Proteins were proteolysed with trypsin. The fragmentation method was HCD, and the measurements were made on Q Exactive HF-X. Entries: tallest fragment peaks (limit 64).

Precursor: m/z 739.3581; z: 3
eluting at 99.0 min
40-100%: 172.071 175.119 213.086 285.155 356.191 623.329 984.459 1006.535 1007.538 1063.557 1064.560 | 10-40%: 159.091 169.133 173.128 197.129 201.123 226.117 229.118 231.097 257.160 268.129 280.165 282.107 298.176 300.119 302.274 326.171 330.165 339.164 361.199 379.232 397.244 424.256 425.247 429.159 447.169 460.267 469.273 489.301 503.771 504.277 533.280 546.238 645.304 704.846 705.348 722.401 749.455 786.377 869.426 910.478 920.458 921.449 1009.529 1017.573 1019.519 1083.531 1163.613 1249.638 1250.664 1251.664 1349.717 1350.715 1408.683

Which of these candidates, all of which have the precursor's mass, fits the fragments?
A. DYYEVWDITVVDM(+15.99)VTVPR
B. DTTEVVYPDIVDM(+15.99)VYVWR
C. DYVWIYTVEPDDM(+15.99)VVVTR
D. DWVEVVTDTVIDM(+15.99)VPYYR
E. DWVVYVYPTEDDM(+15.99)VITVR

B, that is, DTTEVVYPDIVDM(+15.99)VYVWR. The number of matched b and y ions is 1 for A, 14 for B, 1 for C, 1 for D and 1 for E.

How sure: 99%
Assigned peaks:
  623.33 y4
  984.46 y7
  175.12 y1
  920.46 y7-CH4SO
  546.24 b5
  1083.53 y8
  361.20 y2
  722.40 y5
  447.17 b4
  429.16 b4-H2O
  326.17 PDI internal
  705.35 y11^2 isotope
  786.38 y12^2
  460.27 y3
  300.12 b3-H2O
  645.30 b6
  1408.68 y11
  330.17 TEV internal
  704.85 y11^2
  869.43 y6
  159.09 immonium W
Likely co-fragmented peptide: NGLALPVTVVSVGPC(+57.02)FITQLK (3+), giving b2 172.07, b3 285.16, b4 356.19, b5 469.27, y4 489.30, y6 749.46, y8 1006.54, y9 1063.56